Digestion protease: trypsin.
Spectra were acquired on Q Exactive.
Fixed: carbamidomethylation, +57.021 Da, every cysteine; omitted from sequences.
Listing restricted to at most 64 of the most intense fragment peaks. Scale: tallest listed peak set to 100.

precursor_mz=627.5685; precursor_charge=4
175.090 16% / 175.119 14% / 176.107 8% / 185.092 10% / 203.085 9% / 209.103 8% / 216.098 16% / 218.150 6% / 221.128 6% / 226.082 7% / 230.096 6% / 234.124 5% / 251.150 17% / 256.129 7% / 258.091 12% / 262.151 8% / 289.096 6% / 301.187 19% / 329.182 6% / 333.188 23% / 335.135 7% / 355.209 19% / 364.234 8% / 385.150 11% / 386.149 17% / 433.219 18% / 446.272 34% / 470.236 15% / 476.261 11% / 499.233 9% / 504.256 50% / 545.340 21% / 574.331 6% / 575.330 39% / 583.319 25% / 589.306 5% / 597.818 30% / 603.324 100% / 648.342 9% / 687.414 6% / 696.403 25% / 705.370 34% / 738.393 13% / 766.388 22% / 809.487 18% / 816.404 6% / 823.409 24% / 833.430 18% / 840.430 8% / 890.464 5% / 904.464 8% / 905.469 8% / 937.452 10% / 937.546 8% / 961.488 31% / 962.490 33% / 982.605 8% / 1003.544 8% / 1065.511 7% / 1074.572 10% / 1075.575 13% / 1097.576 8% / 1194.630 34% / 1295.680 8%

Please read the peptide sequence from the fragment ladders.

The precursor is at m/z 627.5685, its charge is 4+, and its neutral mass is 2506.245 Da.

Reading the y ions from the C-terminus, with water plus a proton (19.018) as the start:
y2 218.150: +199.132 = a gap that could be A + K
y3 355.209: +137.059 = H
y4 470.236: +115.027 = D
y5 583.319: +113.083 = L/I
y6 696.403: +113.084 = L/I
y7 809.487: +113.084 = L/I
y8 937.546: +128.059 = Q
y9 1097.576: +160.030 = C(+57.02)
y10 1194.630: +97.054 = P
y11 1295.680: +101.050 = T
Gap from the last y ion to MH+: 1211.57 = a stretch that the mass alone does not identify

For the b series, read from the N-terminus and start from a proton (1.007):
b(n) 433.219: +432.212 = a stretch that the mass alone does not identify
b(n) 504.256: +71.037 = A
b(n) 603.324: +99.068 = V
b(n) 766.388: +163.064 = Y
b(n) 823.409: +57.021 = G
b(n) 937.452: +114.043 = N
b(n) 1065.511: +128.059 = Q

Across the two ladders, b 1065.511 to the complement of y 1295.680: 147.07 = F

These steps get as far as <gap 432.212>AVYGNQFTPCQLLLDH<gap 199.132>, leaving the gaps open. Read L as L or I.

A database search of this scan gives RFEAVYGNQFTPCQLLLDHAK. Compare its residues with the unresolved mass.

- RFE: calculated 432.212, observed 432.212
- AK: calculated 199.132, observed 199.132
Its calculated mass is 2506.243 Da, and the precursor gives 2506.245.

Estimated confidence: confident
Interpreted peaks: 218.150 [y2+], 355.209 [y3+], 470.236 [y4+], 583.319 [y5+], 696.403 [y6+], 809.487 [y7+], 937.546 [y8+], 1097.576 [y9+], 1194.630 [y10+], 597.818 [y10++], 1295.680 [y11+], 648.342 [y11++], 433.219 [b3+], 504.256 [b4+], 603.324 [b5+], 766.388 [b6+], 823.409 [b7+], 937.452 [b8+], 1065.511 [b9+], 589.306 [y10-NH3++], 476.261 [a4+], 575.330 [a5+], 738.393 [a6+], 209.103 [HA internal], 230.096 [PC-CO internal], 258.091 [PC internal], 289.096 [CQ internal], 335.135 [YGN internal], 386.149 [PCQ internal], 499.233 [PCQL internal]